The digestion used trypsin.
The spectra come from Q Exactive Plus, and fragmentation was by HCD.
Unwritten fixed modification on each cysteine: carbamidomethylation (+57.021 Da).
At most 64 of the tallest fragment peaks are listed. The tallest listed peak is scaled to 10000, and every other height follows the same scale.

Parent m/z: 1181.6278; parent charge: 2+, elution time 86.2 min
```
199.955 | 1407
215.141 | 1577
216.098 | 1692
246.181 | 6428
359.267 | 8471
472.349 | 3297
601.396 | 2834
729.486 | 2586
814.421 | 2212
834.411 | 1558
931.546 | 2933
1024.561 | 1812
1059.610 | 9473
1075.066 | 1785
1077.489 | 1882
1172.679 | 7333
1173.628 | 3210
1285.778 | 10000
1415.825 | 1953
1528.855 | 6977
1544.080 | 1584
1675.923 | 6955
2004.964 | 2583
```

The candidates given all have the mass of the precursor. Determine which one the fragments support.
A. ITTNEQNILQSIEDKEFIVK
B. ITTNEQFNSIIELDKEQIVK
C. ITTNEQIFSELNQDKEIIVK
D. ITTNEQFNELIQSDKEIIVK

Candidate D. Totals of matched b and y ions: 4 for A, 6 for B, 7 for C and 14 for D.

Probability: 0.99
Fragment annotation: 246.181 y(2), 359.267 y(3), 472.349 y(4), 601.396 y(5), 729.486 y(6), 931.546 y(8), 1059.610 y(9), 1172.679 y(10), 1285.778 y(11), 1528.855 y(13), 1675.923 y(14), 215.141 b(2), 834.411 b(7), 1077.489 b(9), 216.098 int(TN)